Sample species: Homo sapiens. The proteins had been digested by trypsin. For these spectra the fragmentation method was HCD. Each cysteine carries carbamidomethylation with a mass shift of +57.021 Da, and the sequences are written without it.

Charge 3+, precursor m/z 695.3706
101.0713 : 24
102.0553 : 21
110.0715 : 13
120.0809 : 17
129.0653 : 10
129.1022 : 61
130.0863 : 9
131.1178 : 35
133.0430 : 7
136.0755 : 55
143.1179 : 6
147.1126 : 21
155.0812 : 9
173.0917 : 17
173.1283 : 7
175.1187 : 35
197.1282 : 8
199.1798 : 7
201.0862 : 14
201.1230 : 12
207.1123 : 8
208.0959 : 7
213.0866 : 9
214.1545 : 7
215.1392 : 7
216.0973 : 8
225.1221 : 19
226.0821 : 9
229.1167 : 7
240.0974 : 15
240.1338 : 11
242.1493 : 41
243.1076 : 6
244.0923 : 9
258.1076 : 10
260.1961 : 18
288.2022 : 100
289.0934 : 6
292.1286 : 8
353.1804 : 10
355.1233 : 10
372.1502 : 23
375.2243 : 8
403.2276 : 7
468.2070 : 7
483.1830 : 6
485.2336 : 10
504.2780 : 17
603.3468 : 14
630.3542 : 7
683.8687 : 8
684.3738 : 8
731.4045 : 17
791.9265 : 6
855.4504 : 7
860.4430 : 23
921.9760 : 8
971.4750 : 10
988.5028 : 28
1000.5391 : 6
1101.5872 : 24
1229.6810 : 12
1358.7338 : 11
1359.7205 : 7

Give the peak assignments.
175.12,y1 +R
288.20,y2 +L
403.23,y3 +D
504.28,y4 +T
603.35,y5 +V
731.40,y6 +Q
860.44,y7 +E
988.50,y8 +Q
1101.59,y9 +L
1229.68,y10 +K
1358.73,y11 +E
921.98,y15++
242.15,b2 +IQ
485.23,b4 +NE
971.48,y8-NH3
791.93,y13-NH3++
225.12,b2-NH3
468.21,b4-NH3
214.15,a2
173.13,internal VT-CO
201.12,internal VT
216.10,internal NE-CO
226.08,internal NE-H2O
229.12,internal DL
240.10,internal EQ-H2O
243.11,internal QN
244.09,internal NE
258.11,internal EQ
372.15,internal QNE
101.07,immonium Q
102.06,immonium E

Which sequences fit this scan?
IQNEQLEKLQEQVTDLR, probability 99%

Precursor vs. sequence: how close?
Against the calculated m/z of 695.3709, the error is -0.5 ppm.

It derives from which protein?
Nucleoprotein TPR (TPR, P12270), residues 692 to 708.

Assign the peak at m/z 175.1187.
Ion: y1. m/z: 175.1187. Corresponds to the last residue (R), charge 1+.

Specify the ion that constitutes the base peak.
The ion at m/z 288.2022 is y2, corresponding to the last 2 residues (LR), charge 1+.